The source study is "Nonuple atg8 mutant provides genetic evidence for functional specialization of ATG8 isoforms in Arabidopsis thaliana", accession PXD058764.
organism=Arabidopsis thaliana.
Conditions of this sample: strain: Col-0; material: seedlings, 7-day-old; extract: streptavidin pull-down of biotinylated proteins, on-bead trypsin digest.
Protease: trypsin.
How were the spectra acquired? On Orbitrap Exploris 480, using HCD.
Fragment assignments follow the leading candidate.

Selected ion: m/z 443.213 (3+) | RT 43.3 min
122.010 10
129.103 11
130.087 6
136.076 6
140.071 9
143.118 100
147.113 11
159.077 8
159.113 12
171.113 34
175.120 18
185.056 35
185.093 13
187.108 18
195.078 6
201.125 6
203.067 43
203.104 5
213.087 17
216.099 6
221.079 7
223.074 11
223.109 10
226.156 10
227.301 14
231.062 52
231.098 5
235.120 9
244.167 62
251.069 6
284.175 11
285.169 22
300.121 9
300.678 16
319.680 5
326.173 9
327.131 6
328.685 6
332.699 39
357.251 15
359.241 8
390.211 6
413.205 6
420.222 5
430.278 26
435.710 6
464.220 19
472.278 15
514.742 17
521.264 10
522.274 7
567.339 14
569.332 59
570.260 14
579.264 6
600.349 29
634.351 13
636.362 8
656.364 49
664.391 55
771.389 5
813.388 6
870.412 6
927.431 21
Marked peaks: 175.120 = y1, 359.241 = y3, 430.278 = y4, 567.339 = y5, 284.175 = y5^2, 664.391 = y6, 332.699 = y6^2, 813.388 = y7, 870.412 = y8, 435.710 = y8^2, 927.431 = y9, 464.220 = y9^2, 514.742 = y10^2, 579.264 = y11^2, 171.113 = b2, 570.260 = y11-18^2, 143.118 = a2, 216.099 = int. TGG
Possible identities: {"AVETGGC(mmts)PHAAIR": "99%"}
Calculated mass: 1326.6173 Da
Residues whose order the peaks leave open: A1-V2, A11-I12